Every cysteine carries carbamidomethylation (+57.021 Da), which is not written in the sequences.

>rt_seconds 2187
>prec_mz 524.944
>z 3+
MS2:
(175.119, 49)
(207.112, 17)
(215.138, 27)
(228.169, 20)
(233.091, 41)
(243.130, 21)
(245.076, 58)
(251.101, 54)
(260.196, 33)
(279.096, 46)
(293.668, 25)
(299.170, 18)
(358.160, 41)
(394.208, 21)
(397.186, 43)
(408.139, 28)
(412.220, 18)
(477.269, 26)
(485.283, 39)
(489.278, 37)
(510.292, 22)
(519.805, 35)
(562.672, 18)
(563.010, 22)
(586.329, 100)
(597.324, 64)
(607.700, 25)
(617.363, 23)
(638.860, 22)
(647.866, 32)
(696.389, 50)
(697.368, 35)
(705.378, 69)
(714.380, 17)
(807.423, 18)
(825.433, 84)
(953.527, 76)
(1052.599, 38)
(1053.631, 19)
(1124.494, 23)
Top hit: YDEIVKEVSSYLK (confident, 99%)
Theoretical neutral mass: 1571.8083 Da
Explained intensity: 54%
Bond coverage: 10 of 12
Stretches of unproven order: S10-Y11, L12-K13
Ions assigned: {"y2": 260.196, "y4": 510.292, "y5": 597.324, "y6": 696.389, "y7": 825.433, "y8": 953.527, "y8++": 477.269, "y9": 1052.599, "y11++": 647.866, "y12++": 705.378, "b2": 279.096, "b3": 408.139, "y7-H2O": 807.423, "y11-H2O++": 638.860, "a2": 251.101, "VK internal": 228.169, "DE internal": 245.076, "DEI internal": 358.160}

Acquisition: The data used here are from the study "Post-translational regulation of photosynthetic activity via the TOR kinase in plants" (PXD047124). Biological source: Nicotiana benthamiana. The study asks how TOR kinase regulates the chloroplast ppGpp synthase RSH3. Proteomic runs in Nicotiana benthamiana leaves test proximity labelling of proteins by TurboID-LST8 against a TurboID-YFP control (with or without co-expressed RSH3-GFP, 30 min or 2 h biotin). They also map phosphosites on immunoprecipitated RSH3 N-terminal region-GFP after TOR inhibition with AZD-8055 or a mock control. Experimental condition: material: leaf; treatment: AZD-8055 (TOR inhibitor); dose: 10 µM. Protease: trypsin. Data were collected with HCD fragmentation on Q Exactive.